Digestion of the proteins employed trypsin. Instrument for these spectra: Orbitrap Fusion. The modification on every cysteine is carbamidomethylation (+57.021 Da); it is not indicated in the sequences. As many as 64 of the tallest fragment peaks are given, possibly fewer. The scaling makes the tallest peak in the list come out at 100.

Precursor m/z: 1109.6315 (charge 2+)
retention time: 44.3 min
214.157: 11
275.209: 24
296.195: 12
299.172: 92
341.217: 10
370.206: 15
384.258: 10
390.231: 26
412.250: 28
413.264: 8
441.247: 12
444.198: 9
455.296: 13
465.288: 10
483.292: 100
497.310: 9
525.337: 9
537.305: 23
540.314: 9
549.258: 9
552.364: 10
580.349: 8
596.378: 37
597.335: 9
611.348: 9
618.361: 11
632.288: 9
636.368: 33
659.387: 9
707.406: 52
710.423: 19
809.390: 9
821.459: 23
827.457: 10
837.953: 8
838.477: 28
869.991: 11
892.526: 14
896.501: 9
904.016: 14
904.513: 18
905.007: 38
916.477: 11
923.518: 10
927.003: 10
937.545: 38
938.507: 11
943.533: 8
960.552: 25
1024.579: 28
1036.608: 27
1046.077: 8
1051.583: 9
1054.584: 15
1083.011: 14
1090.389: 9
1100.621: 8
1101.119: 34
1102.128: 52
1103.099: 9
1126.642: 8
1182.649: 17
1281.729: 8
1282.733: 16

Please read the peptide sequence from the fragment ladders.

Since the precursor at m/z 1109.6315 has charge 2+, its neutral mass is 2217.248 Da.

The y ions, taken from the C-terminus, build up from water plus a proton (19.018):
y2 275.209: +256.191 = a gap consistent with K + K
y3 390.231: +115.022 = D
y4 537.305: +147.074 = F
y5 636.368: +99.063 = V
y6 707.406: +71.038 = A
y 1054.584: +347.178 = a stretch that the mass alone does not identify
y 1182.649: +128.065 = perhaps Q, or A + G (order unknown)
y 1281.729: +99.080 = V
Delta (MH+ - last y): 936.53 = a stretch that the mass alone does not identify

b ions, from the N-terminus, starting at a proton (1.007):
b 299.172: +298.165 = a stretch that the mass alone does not identify
b 412.250: +113.078 = L/I
b 483.292: +71.042 = A
b 596.378: +113.086 = L/I
b 710.423: +114.045 = N
b 838.477: +128.054 = Q
b 937.545: +99.068 = V
b 1036.608: +99.063 = V

These steps get as far as <gap 298.165>LALNQVV<gap 128.065><gap 347.178>AVFD<gap 256.191>, leaving the gaps open. Any L could be I.

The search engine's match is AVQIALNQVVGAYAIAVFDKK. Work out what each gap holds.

The gap of 298.165 is AVQ, calculated 298.164.
The gap of 128.065 is GA, calculated 128.059.
The gap of 347.178 is YAI, calculated 347.185.
The gap of 256.191 is KK, calculated 256.190.
Total: 2217.252 Da calculated, 2217.248 Da from the precursor.

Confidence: 99%
Peak labels:
* 483.292 = b5
* 299.172 = b3
* 707.406 = y6
* 937.545 = b9
* 905.007 = y17++ M+2
* 596.378 = b6
* 1101.119 = parent-NH3++
* 636.368 = y5
* 1024.579 = y19++
* 412.250 = b4
* 838.477 = b8
* 1036.608 = b10
* 390.231 = y3
* 960.552 = y18++
* 275.209 = y2
* 537.305 = y4
* 821.459 = b8-NH3
* 710.423 = b7
* 904.513 = y17++ M+1
* 1182.649 = y11
* 1054.584 = y9
* 904.016 = y17++
* 455.296 = a5
* 441.247 = int(NQVV)
* 618.361 = y5-H2O
* 341.217 = int(VQI)
* 465.288 = b5-H2O
* 384.258 = a4
* 1100.621 = parent-H2O++
* 1281.729 = y12